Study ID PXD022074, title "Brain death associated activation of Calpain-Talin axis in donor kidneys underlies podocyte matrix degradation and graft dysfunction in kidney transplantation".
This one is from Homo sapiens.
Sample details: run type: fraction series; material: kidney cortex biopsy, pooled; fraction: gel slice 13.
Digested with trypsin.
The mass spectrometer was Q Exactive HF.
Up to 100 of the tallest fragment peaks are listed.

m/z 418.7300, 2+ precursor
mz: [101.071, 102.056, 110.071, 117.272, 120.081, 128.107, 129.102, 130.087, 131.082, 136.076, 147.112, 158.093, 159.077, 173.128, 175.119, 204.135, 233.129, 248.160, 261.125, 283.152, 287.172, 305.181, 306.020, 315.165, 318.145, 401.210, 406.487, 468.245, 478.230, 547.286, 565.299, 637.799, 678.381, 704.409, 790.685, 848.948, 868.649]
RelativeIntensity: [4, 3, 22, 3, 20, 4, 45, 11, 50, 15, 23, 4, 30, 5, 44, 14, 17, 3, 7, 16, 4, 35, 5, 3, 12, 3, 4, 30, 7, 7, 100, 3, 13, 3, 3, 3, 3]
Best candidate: SAIPYGTK
Confidence: high
Formula: C38H61N9O12
Mass error: +1.8 ppm
Backbone bonds with an ion: 6 of 7
Precursor neutral mass: 835.445 Da
Fragment assignments: 565.299 is y5, 131.082 is a2, 129.102 is y1-H2O, 305.181 is y3, 159.077 is b2, 468.245 is y4, 147.112 is y1, 233.129 is internal PY-CO, 283.152 is y5²⁺, 136.076 is Y immonium, 678.381 is y6, 318.145 is internal PYG, 130.087 is y1-NH3, 261.125 is internal PY, 547.286 is y5-H2O, 287.172 is y3-H2O, 248.160 is y2